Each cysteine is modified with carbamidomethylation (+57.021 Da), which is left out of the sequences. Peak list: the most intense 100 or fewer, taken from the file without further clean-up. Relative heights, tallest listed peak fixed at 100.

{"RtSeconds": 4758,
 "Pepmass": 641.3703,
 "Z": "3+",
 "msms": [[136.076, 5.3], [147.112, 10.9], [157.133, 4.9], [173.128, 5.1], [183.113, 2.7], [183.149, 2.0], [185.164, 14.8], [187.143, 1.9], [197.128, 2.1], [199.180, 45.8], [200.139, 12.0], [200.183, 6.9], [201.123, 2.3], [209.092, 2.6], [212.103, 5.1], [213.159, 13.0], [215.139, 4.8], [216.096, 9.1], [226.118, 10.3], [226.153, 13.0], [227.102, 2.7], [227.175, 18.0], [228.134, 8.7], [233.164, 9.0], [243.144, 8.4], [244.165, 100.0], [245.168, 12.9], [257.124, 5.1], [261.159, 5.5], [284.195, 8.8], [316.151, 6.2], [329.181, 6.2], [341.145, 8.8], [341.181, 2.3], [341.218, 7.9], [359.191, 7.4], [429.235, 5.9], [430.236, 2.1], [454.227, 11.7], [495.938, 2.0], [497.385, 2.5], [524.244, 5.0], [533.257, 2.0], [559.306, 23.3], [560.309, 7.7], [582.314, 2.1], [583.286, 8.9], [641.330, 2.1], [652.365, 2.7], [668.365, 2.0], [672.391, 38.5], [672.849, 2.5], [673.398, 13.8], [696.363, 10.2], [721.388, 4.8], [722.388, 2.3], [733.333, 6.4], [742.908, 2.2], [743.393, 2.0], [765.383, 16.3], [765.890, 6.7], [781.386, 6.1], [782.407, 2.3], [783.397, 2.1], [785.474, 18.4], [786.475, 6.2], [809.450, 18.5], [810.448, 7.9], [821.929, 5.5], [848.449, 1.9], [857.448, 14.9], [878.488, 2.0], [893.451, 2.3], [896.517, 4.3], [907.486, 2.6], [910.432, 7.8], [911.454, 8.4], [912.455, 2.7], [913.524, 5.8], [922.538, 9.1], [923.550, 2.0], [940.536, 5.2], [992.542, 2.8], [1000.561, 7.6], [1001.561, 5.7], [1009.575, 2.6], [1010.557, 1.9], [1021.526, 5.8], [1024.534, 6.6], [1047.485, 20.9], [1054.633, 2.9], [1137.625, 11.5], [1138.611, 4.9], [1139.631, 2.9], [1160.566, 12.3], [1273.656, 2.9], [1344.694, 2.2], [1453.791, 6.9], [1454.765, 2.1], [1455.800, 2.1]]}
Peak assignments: 147.112 -> y1 +K; 244.165 -> y2 +P; 359.191 -> y3 +D; 559.306 -> y5 +TV; 672.391 -> y6 +L; 785.474 -> y7 +I; 913.524 -> y8 +Q; 1000.561 -> y9 +S; 1453.791 -> y13; 227.175 -> b2 +II; 341.218 -> b3 +N; 809.450 -> b7; 922.538 -> b8 +L; 1137.625 -> b10 +SQ; 341.181 -> y3-H2O; 226.153 -> b4-H2O++; 992.542 -> b9-NH3; 199.180 -> a2; 173.128 -> internal-LS-CO; 183.113 -> internal-LS-H2O; 187.143 -> internal-LT-CO; 197.128 -> internal-LT-H2O; 200.139 -> internal-IN-CO; 201.123 -> internal-LS; 212.103 -> internal-PN; 215.139 -> internal-LT; 216.096 -> internal-SQ; 228.134 -> internal-IN; 243.144 -> internal-NK; 316.151 -> internal-TVD; 329.181 -> internal-LSQ; 341.145 -> internal-PNE; 429.235 -> internal-LTVD; 454.227 -> internal-PNEL; 200.183 -> a2 isotope; 245.168 -> y2 isotope; 430.236 -> internal-LTVD isotope; 560.309 -> y5 isotope; 673.398 -> y6 isotope; 786.475 -> y7 isotope; 810.448 -> b7 isotope; 1001.561 -> y9 isotope
Candidate sequences: {"IINKPNELSQILTVDPK": "secure"}
Molecular formula: C86H148N22O27 | Calculated mass: 1921.0884 Da | Intensity explained: 63% | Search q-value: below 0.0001 | Source protein: DNA-directed RNA polymerase III subunit RPC3 (RPC82, P32349) | Residues: 252-268

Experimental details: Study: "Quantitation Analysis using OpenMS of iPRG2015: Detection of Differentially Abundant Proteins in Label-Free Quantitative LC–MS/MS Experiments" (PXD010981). This one is from Saccharomyces cerevisiae. Recorded for this sample: strain: S288c (ATCC 204508); material: tryptic digest of whole cells with spiked-in protein digests; spike-in mixture: sample 1. Digestion was done with trypsin. Instrument = Q Exactive; fragmentation = HCD.